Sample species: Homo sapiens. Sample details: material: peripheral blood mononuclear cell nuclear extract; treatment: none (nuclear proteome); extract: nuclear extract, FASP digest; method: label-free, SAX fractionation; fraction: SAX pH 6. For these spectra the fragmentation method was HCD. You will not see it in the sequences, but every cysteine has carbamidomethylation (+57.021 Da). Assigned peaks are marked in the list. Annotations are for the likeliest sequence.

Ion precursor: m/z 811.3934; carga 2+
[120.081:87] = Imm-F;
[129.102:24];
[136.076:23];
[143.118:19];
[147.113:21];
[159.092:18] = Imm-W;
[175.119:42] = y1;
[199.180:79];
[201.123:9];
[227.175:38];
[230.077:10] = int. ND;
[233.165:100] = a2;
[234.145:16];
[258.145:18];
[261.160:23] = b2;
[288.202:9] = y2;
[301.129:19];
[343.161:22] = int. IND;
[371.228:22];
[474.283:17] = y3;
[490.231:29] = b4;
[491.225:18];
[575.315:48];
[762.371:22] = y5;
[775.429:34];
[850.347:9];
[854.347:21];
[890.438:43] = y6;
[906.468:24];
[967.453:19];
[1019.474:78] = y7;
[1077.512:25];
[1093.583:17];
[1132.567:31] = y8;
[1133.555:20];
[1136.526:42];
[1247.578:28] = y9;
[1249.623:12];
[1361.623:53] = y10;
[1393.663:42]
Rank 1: FINDLEQCQWIR
Posterior probability: 99%
Other possibilities: none close
Mods: only the fixed ones
Elemental formula: C72H108N20O21S
Precursor error: +0.2 ppm
Share of listed intensity explained: 50%
Species: Homo sapiens
Measured neutral mass: 1620.772 Da